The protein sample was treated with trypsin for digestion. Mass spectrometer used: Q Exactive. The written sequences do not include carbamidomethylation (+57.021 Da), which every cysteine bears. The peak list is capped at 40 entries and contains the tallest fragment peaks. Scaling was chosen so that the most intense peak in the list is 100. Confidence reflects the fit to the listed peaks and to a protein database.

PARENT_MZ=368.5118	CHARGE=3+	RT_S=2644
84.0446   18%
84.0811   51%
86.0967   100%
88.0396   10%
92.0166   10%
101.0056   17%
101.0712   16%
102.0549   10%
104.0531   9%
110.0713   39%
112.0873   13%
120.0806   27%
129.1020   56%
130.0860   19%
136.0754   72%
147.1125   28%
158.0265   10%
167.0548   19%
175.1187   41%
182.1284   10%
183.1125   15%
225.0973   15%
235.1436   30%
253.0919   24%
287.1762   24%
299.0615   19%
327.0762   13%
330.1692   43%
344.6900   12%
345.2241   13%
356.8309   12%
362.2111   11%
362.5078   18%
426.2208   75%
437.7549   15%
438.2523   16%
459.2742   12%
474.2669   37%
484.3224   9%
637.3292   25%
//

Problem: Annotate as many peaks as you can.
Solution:
175.12,y1 +R
287.18,y4^2+ +RLE
344.69,y5^2+ +D
426.22,y6^2+ +Y
330.17,y7^3+ +H
253.09,b2 +DH
88.04,a1
225.10,a2
362.51,prec-H2O^3+
84.04,immonium E-H2O
86.10,immonium L/I
102.05,immonium E
110.07,immonium H
112.09,immonium R-NH3
136.08,immonium Y

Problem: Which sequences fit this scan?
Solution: DHYDRLER (good)